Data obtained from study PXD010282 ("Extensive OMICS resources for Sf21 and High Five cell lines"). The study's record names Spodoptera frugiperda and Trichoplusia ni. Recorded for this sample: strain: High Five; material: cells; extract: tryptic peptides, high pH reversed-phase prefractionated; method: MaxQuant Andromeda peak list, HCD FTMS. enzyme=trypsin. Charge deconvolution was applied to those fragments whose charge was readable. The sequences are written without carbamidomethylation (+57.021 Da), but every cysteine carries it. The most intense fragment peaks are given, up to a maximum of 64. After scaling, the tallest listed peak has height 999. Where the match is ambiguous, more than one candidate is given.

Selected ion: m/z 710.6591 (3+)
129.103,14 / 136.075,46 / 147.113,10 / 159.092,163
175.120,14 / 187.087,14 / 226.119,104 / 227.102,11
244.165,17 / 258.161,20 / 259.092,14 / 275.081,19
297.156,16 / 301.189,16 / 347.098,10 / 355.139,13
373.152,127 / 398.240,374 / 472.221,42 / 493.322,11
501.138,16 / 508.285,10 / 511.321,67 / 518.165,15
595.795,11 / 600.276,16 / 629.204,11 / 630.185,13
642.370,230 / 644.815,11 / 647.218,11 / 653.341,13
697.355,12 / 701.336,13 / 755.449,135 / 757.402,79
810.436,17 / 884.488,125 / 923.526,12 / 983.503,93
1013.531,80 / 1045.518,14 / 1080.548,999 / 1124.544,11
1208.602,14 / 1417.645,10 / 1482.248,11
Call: ADWVQNCDQEEIMLPGPK
How sure: almost certain
PTMs: only the fixed ones | Calculated mass: 2128.9558 Da | Bond coverage: 12 of 17 | Precursor neutral mass: 2128.955 Da
Fragment matches:
129.103,14 = y1-H2O / 136.075,46 = ? / 147.113,10 = y1 / 159.092,163 = Imm-W
175.120,14 = ? / 187.087,14 = ? / 226.119,104 = ? / 227.102,11 = ?
244.165,17 = y2 / 258.161,20 = ? / 259.092,14 = internal EE / 275.081,19 = internal NC
297.156,16 = ? / 301.189,16 = y3 / 347.098,10 = ? / 355.139,13 = b3-H2O
373.152,127 = b3 / 398.240,374 = y4 / 472.221,42 = b4 / 493.322,11 = ?
501.138,16 = ? / 508.285,10 = ? / 511.321,67 = y5 / 518.165,15 = internal QNCD
595.795,11 = ? / 600.276,16 = b5 / 629.204,11 = ? / 630.185,13 = ?
642.370,230 = y6 / 644.815,11 = ? / 647.218,11 = ? / 653.341,13 = ?
697.355,12 = ? / 701.336,13 = ? / 755.449,135 = y7 / 757.402,79 = ?
810.436,17 = ? / 884.488,125 = y8 / 923.526,12 = ? / 983.503,93 = ?
1013.531,80 = y9 / 1045.518,14 = ? / 1080.548,999 = ? / 1124.544,11 = y10-NH3
1208.602,14 = ? / 1417.645,10 = ? / 1482.248,11 = ?